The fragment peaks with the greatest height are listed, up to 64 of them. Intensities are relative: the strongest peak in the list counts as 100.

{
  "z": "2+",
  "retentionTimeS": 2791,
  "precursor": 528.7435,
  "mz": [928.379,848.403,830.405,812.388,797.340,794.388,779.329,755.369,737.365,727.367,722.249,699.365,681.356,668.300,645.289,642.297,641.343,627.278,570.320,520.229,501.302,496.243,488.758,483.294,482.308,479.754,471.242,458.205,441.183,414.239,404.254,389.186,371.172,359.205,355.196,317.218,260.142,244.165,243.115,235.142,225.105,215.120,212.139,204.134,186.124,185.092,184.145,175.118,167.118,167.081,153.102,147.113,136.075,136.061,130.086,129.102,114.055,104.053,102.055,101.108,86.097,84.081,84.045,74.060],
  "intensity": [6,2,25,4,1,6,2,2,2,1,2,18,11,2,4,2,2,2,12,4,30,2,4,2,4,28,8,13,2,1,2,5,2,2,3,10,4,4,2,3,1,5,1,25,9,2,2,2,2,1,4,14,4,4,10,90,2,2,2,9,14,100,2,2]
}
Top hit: KMES(ph)PSLGK
Confidence: very high, 99%
Alternative assignments: none close
Theoretical neutral mass: 1055.4722 Da
Error: +0.2 ppm
Matched intensity: 83%
Backbone bonds with an ion: 8 of 8
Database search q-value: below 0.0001
From protein: G protein-regulated inducer of neurite outgrowth 1 (GPRIN1, H9FPJ5)
Measured neutral mass: 1055.472 Da
Interpreted peaks:
84.045  Imm-E-H2O
84.081  Imm-K-NH3
86.097  Imm-L/I
101.108  a1
102.055  Imm-E
104.053  Imm-M
129.102  y1-H2O
130.086  y1-NH3
147.113  y1
167.081  internal PS-H2O
185.092  internal PS
186.124  y2-H2O
204.134  y2
243.115  b2-NH3
260.142  b2
317.218  y3
355.196  internal PSLG
371.172  b3-H2O
389.186  b3
404.254  y4
458.205  b4-H3PO4
479.754  precursor-H3PO4 2+
483.294  y5-H2O
501.302  y5
520.229  precursor-NH3 2+
570.320  y6-H3PO4
668.300  y6
699.365  y7-H3PO4
755.369  b7-H3PO4
779.329  y7-H2O
797.340  y7
812.388  b8-H3PO4
830.405  y8-H3PO4
928.379  y8

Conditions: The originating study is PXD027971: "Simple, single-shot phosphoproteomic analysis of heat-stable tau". The study's record names Macaca mulatta and Rattus norvegicus. Conditions of this sample: material: dorsolateral prefrontal cortex; time: 15.5 years of age; age group: young; extract: heat-stable fraction, TiO2 phosphopeptide enrichment. Proteolysis: trypsin. For these measurements the instrument was Q Exactive.